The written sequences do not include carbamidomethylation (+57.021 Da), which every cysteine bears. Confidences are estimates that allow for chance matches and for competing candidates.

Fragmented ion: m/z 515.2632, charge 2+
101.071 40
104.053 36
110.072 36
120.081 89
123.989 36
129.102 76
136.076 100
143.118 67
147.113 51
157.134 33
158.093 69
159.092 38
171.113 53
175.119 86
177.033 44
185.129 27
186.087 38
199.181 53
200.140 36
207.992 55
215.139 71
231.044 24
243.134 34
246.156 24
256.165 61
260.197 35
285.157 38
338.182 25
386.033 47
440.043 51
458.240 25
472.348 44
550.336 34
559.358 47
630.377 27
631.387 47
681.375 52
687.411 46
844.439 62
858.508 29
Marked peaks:
104.053,M immonium
136.076,Y immonium
158.093,a2
175.119,y1
186.087,b2
338.182,y2
458.240,y7^2
550.336,y4
681.375,y5
844.439,y6
Assignment: NAYMLVYR - high, 99%
Mods: none; Error: +0.5 ppm; Share of listed intensity explained: 28%; Protein match: Ubiquitin carboxyl-terminal hydrolase 48 (USP48, Q86UV5); Measured neutral mass: 1028.512 Da; Residues whose order the peaks leave open: L5-V6

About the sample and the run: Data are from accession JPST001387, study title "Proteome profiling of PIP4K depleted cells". Material from Homo sapiens was analysed. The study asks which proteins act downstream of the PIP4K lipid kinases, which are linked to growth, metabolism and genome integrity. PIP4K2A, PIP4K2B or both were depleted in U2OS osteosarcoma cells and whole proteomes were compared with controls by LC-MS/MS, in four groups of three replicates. Sample conditions: strain: U2OS; material: cells. Cleavage enzyme: trypsin. Note that the instrument was Q Exactive.